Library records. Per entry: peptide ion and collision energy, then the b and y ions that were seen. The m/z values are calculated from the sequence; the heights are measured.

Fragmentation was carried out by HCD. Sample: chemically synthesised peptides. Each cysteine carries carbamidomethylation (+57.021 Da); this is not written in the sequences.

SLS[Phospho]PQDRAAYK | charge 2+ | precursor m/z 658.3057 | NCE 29
147.11 26 y1
201.12 16 b2
310.18 22 y2
368.12 15 b3
381.21 6 y3
452.25 7 y4
474.75 100 y8^2
558.25 17 y9^2
608.35 18 y5
723.38 11 y6
851.44 6 y7
948.49 68 y8
1006.44 12 b9
1169.50 9 b10

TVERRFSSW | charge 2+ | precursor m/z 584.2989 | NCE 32
201.12 28 b2
205.10 47 y1
292.13 37 y2
321.69 23 b5^2
419.72 100 y6^2
438.74 11 b7^2
482.25 28 b8^2
484.24 5 y7^2
533.78 8 y8^2
682.33 8 y5

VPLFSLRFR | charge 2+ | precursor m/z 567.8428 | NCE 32
175.12 9 y1
197.13 12 b2
310.21 4 b3
322.19 3 y2
413.24 3 y6^2
457.28 1 b4
469.78 5 y7^2
518.31 100 y8^2
591.37 1 y4
678.40 5 y5
813.50 3 b7
825.47 6 y6
938.56 6 y7
960.57 2 b8
1035.61 2 y8

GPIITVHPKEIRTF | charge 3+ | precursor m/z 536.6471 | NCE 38
155.08 61 b2
166.09 8 y1
267.13 1 y2
268.17 13 b3
397.23 1 y6^2
445.76 15 y7^2
514.29 29 y8^2
536.32 20 y4
536.81 3 b10^2
563.82 4 y9^2
614.35 17 y10^2
665.36 9 y5
670.89 31 y11^2
671.40 21 b12^2
718.42 1 b7
727.43 11 y12^2
793.46 8 y6
890.51 100 y7
1027.57 15 y8
1126.64 4 y9
1227.68 3 y10

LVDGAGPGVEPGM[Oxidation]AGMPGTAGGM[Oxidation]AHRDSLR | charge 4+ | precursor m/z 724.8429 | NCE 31
175.12 6 y1
213.16 4 b2
328.19 2 b3
375.24 7 y3
385.21 1 b4
456.25 4 b5
481.24 19 y14^3
490.26 2 y4
513.27 3 b6
529.76 1 y9^2
558.27 5 y10^2
593.79 5 y11^2
644.31 5 y12^2
667.34 5 b8
667.97 21 y20^3
672.83 12 y13^2
721.35 100 y14^2
766.41 9 b9
786.87 7 y15^2
795.37 3 y24^3
814.38 2 y25^3
815.38 19 y16^2
850.90 14 y17^2
895.45 17 b10
924.42 3 y18^2
952.93 2 y19^2
1001.46 8 y20^2
1049.53 4 b12
1058.52 1 y9
1065.98 1 y21^2
1196.56 1 b13
1324.62 3 b15

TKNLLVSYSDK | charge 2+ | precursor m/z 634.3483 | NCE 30
147.11 15 y1
230.15 59 b2
262.14 8 y2
344.19 22 b3
349.17 12 y3
457.28 12 b4
512.24 11 y4
570.36 12 b5
583.82 18 y10^2
599.27 45 y5
669.43 9 b6
698.34 46 y6
756.46 2 b7
811.42 50 y7
919.52 2 b8
924.50 33 y8
1038.55 100 y9
1121.58 3 b10

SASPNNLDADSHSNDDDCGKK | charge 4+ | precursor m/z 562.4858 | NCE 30
147.11 8 y1
159.08 47 b2
246.11 17 b3
246.63 5 y4^2
304.15 7 y5^2
332.23 5 y3
343.16 2 b4
361.66 3 y6^2
392.50 2 y10^3
421.51 12 y11^3
457.20 5 b5
459.85 2 y12^3
483.53 8 y13^3
492.26 13 y4
519.71 4 y9^2
521.87 6 y14^3
559.57 2 y15^3
571.25 21 b6
588.24 7 y10^2
597.58 3 y16^3
607.29 7 y5
631.76 31 y11^2
635.59 3 y17^3
667.94 65 y18^3
689.27 17 y12^2
696.96 28 y19^3
722.31 6 y6
724.79 48 y13^2
782.30 100 y14^2
837.34 2 y7
838.84 18 y15^2
895.87 14 y16^2
951.38 5 y8
952.89 13 y17^2
958.35 5 b18^2
1038.42 12 y9
1080.45 1 y20^2
1175.47 2 y10

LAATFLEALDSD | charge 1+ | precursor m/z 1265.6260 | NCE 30
185.13 22 b2
221.08 7 y2
256.17 24 b3
336.10 8 y3
357.21 25 b4
504.28 100 b5
520.22 18 y5
617.37 32 b6
746.41 73 b7
817.45 62 b8
930.53 14 b9

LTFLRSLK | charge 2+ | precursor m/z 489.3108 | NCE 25
147.11 41 y1
215.14 70 b2
260.20 4 y2
347.23 7 y3
359.72 2 b6^2
362.21 4 b3
382.24 77 y6^2
416.26 3 b7^2
432.77 100 y7^2
503.33 15 y4
616.41 27 y5
631.39 5 b5
718.42 7 b6
763.48 97 y6
831.51 34 b7
864.53 34 y7

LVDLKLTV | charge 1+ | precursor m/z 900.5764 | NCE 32
213.16 15 b2
328.19 100 b3
441.27 22 b4
460.31 16 y4
569.37 15 b5
573.40 5 y5
682.45 41 b6
783.50 12 b7

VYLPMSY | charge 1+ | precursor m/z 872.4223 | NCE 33
182.08 6 y1
263.14 47 b2
269.11 30 y2
376.22 5 b3
400.15 18 y3
473.28 3 b4
497.21 100 y4
604.32 2 b5
610.29 16 y5